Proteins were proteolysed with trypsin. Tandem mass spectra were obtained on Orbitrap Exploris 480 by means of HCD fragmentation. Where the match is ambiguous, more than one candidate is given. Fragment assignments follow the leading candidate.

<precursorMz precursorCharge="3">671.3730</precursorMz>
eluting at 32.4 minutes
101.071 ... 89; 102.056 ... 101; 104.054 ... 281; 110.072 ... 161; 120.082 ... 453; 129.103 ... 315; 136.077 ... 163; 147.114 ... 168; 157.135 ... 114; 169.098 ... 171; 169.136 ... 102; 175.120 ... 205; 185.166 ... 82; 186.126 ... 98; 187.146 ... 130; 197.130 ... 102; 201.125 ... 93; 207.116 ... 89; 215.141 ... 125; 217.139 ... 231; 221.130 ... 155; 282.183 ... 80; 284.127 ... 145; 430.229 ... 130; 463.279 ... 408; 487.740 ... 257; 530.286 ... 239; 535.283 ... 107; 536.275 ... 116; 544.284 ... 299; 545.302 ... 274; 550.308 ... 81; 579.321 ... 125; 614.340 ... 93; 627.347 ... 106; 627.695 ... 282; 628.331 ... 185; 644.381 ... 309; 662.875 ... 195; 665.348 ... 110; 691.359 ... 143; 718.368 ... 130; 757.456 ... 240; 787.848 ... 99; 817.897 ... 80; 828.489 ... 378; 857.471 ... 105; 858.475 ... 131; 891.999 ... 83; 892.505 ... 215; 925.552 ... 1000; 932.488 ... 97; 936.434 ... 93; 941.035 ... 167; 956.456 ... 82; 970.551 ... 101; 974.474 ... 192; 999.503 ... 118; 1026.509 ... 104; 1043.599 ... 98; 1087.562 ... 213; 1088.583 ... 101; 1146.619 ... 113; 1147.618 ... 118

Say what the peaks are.
y1 +R = 175.120 | y5 = 545.302 | y6 +V = 644.381 | y7 +L = 757.456 | y8 +A = 828.489 | y9 +P = 925.552 | y9²⁺ = 463.279 | b6 = 691.359 | b8²⁺ +PA = 430.229 | b9 +D = 974.474 | b9²⁺ = 487.740 | b10 +L = 1087.562 | b10²⁺ = 544.284 | b12²⁺ +PA = 628.331 | y6-NH3 = 627.347 | b9-H2O = 956.456 | b10-H2O²⁺ = 535.283 | internal-PA = 169.098 | internal-LPA = 282.183 | internal-PAD = 284.127 | immonium E = 102.056 | immonium Y = 136.077

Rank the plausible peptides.
GYRGEKPADLPALVEAIGR
Posterior probability: 0.99
Next best: none found

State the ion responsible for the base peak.
m/z 925.552 is assigned as y9, that is, the last 9 residues (PALVEAIGR), charge 1+.